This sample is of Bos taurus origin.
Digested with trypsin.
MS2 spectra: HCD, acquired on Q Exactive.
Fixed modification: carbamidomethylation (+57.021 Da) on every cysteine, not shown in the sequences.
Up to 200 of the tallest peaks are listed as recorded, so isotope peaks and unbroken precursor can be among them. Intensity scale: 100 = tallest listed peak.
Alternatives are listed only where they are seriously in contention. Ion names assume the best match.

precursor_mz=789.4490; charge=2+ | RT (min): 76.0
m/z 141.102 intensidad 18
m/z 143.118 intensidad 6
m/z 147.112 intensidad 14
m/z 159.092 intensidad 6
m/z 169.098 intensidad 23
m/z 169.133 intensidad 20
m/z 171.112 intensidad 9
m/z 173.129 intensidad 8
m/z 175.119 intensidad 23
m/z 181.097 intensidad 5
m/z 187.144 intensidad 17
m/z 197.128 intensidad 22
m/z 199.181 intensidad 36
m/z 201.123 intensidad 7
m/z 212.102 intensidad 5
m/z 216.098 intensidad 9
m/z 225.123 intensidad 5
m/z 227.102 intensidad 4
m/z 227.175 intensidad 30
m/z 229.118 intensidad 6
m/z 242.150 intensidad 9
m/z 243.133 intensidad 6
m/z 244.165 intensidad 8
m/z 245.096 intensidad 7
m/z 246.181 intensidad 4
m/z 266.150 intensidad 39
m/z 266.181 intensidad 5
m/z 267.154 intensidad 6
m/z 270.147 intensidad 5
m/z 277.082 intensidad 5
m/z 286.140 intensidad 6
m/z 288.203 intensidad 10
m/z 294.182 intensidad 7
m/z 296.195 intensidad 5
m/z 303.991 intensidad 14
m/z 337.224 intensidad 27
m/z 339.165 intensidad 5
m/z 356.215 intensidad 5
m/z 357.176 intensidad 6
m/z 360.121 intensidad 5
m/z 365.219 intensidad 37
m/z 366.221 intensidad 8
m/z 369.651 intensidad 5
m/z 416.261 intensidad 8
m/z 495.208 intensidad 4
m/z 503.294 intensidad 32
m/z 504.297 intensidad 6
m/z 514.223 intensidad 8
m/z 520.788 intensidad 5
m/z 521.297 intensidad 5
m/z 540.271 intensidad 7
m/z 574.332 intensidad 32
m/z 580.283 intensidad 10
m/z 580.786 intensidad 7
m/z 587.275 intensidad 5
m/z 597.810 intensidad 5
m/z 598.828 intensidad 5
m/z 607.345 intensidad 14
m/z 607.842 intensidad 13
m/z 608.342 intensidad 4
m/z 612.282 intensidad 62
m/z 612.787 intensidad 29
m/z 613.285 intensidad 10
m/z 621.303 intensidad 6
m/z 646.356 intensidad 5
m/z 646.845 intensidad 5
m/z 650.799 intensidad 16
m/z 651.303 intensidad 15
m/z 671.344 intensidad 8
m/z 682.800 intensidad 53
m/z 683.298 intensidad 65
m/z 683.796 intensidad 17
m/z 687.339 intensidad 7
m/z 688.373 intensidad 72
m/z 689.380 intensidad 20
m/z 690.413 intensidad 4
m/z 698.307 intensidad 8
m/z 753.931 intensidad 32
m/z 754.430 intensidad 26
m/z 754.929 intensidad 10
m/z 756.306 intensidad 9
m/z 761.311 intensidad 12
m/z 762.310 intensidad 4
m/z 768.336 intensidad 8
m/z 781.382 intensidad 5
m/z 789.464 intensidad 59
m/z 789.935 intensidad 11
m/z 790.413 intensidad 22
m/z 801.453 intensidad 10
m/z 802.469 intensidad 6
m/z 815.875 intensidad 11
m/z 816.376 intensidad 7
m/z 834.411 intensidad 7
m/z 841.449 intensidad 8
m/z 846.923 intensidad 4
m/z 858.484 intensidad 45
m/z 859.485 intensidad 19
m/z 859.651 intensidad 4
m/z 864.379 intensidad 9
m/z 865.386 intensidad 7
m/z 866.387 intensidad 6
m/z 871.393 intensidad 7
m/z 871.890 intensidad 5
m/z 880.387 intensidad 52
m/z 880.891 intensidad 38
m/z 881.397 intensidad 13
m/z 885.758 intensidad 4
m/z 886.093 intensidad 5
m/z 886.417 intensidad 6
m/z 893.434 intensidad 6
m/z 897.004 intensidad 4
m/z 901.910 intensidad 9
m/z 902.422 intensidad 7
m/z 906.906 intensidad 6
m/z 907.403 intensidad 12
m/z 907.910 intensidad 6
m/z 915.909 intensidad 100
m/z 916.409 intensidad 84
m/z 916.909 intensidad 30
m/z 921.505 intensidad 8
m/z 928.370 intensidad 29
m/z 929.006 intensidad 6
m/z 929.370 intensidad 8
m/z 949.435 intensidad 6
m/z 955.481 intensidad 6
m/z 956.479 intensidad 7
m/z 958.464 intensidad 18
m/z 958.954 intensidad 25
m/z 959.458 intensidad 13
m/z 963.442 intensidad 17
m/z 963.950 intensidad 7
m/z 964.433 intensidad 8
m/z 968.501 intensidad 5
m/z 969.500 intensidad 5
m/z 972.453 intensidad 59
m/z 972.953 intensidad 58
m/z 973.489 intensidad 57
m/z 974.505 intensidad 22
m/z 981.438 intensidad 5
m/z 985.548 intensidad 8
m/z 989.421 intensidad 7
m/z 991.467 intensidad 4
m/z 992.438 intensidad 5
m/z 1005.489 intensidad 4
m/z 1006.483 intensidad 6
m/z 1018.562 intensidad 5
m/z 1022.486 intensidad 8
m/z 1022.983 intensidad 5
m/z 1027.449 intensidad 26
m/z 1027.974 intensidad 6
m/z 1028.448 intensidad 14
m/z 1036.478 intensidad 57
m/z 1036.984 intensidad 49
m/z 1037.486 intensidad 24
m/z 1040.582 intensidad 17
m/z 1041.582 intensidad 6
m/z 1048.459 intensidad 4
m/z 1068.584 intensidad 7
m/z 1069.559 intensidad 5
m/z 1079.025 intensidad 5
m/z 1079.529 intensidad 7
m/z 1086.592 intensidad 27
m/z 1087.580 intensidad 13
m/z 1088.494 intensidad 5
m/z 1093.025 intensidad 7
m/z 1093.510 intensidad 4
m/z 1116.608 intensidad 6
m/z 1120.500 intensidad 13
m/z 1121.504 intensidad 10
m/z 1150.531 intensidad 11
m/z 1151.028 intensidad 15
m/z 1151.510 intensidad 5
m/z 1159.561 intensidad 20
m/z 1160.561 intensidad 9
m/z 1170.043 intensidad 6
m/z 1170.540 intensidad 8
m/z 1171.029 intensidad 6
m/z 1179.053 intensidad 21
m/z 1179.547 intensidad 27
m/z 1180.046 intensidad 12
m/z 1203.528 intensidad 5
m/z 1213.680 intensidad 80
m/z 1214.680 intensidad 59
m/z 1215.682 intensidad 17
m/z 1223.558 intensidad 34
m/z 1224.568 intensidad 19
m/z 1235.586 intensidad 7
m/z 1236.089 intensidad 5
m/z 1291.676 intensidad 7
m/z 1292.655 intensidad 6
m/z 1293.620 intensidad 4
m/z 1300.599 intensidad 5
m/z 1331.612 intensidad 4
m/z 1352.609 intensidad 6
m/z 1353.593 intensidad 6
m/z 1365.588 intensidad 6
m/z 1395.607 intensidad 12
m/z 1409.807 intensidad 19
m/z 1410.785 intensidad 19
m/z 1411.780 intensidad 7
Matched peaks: {"1213.680": "y13", "1214.680": "y13+i", "266.150": "b3", "365.219": "b4", "753.931": "y16(2+)", "337.224": "a4", "754.430": "y16(2+)+i", "169.098": "b2", "1409.807": "y15", "141.102": "a2", "1215.682": "y13+2i", "147.112": "y1", "607.345": "y13(2+)", "607.842": "y13(2+)+i", "754.929": "y16(2+)+2i", "366.221": "b4+i", "267.154": "b3+i", "802.469": "y8", "521.297": "y11-H2O(2+)", "598.828": "y13-NH3(2+)", "608.342": "y13(2+)+2i", "246.181": "y2"}
Peptide call: APPVPGGLSGGESLLVK - 90%
PTMs: none
Calculated monoisotopic mass: 1576.8825 Da
Mass error: +0.6 ppm
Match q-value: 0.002
Protein: Striatin-4 (STRN4, A0A3Q1NM68)
Position in protein: 223-239
Taxon: Bos taurus
Measured neutral mass: 1576.883 Da